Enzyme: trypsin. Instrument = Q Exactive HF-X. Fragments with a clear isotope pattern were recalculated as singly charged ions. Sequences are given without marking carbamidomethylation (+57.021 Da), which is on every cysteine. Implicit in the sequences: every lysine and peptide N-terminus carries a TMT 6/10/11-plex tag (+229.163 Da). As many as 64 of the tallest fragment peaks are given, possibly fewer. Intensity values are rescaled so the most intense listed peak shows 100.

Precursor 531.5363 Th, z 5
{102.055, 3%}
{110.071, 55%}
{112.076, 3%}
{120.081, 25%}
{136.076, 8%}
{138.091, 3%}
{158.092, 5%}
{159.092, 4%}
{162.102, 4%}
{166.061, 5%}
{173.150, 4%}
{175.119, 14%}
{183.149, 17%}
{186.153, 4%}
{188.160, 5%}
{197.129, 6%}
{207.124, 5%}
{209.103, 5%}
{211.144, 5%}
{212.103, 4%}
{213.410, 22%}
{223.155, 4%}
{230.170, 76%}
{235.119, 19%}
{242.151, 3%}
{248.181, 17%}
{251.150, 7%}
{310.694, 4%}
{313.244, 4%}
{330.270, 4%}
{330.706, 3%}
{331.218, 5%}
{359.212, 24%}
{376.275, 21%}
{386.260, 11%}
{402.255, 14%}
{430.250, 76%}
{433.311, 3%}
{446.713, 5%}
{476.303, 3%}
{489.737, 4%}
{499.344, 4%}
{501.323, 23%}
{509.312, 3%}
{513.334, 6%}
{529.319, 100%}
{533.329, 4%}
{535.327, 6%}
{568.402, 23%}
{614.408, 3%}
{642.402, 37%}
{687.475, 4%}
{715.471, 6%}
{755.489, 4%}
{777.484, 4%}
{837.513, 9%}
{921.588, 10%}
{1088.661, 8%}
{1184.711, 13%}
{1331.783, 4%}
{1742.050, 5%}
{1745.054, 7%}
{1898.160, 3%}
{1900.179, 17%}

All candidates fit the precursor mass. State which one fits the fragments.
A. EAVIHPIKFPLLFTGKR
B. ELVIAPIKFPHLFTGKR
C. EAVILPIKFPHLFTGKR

Which one? C, EAVILPIKFPHLFTGKR.

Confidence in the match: confident
Fragment assignments:
102.055  immonium E
110.071  immonium H
120.081  immonium F
158.092  y_1-NH3
175.119  y_1
183.149  int LP-CO
207.124  int PH-CO
211.144  int LP
223.155  int HL-CO
230.170  whole tag
235.119  int PH
251.150  int HL
331.218  a_1
359.212  b_1
402.255  a_2
430.250  b_2
501.323  a_3
529.319  b_3
535.327  y_7-H2O++
568.402  int PIK
614.408  a_4
642.402  b_4
715.471  int PIKF
755.489  b_5
837.513  y_5
1184.711  y_8
1331.783  y_9